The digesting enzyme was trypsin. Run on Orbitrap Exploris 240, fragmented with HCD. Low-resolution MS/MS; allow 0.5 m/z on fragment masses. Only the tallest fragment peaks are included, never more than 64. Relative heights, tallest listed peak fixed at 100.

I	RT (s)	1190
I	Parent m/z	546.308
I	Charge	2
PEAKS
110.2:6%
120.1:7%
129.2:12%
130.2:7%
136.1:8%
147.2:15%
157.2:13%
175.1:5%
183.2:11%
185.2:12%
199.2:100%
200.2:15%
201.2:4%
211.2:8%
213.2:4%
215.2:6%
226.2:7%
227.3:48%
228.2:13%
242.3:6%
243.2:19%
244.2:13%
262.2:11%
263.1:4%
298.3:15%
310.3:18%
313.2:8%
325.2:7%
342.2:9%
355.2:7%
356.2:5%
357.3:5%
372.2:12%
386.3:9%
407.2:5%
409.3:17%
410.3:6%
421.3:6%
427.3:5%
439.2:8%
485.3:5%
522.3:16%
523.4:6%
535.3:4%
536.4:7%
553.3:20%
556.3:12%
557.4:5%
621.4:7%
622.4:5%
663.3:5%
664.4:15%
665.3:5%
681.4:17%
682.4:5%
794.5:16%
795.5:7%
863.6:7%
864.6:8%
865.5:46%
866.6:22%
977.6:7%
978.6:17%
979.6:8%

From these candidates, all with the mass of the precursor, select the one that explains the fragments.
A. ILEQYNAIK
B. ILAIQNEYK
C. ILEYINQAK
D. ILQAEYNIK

Answer: B, ILAIQNEYK.

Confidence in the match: secure, 99%
Interpreted peaks:
ion	m/z
y1-H2O	129.2
imm(Y)	136.1
y1	147.2
a2	199.2
b2	227.3
b3	298.3
y2	310.3
y3-H2O	421.3
y3	439.2
b5-NH3	522.3
b5-NH3 iso1	523.4
y4-H2O	535.3
y4-NH3	536.4
y4	553.3
y5-H2O	663.3
y5-NH3	664.4
y5-NH3 iso1	665.3
y5	681.4
y5 iso1	682.4
y6	794.5
y6 iso1	795.5
y7	865.5
y7 iso1	866.6
y8	978.6
y8 iso1	979.6